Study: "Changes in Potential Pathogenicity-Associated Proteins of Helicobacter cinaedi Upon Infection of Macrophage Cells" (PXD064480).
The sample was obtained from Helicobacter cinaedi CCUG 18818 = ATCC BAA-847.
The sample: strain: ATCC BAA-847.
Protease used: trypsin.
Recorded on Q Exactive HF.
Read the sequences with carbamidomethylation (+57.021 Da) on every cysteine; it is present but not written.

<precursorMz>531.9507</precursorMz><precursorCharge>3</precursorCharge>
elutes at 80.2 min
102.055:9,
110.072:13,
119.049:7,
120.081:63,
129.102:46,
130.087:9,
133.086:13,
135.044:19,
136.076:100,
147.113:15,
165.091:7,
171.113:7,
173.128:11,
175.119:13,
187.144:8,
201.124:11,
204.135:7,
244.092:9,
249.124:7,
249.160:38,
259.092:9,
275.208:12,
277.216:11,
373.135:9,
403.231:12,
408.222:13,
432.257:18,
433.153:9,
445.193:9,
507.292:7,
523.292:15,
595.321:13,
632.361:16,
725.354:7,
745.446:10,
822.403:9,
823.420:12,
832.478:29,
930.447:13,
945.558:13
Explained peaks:
y1	147.113
y2	275.208
y5	632.361
y6	745.446
y7	832.478
y8	945.558
y1-H2O	129.102
y1-NH3	130.087
a2	249.160
int GGE	244.092
int GGEE	373.135
int SIDE	445.193
E immonium	102.055
Y immonium	136.076
Top candidate: YLGGEELSIDEIKK [0.90]
Formula: C71H116N16O25
Calculated mass: 1592.8298 Da
Precursor error: +0.3 ppm
Protein: Elongation factor G (fusA, A0AAI8MNR2)
Organism: Helicobacter cinaedi
Observed mass: 1592.830 Da
Order not fixed by the main ion series: Y1-E6, D10-I12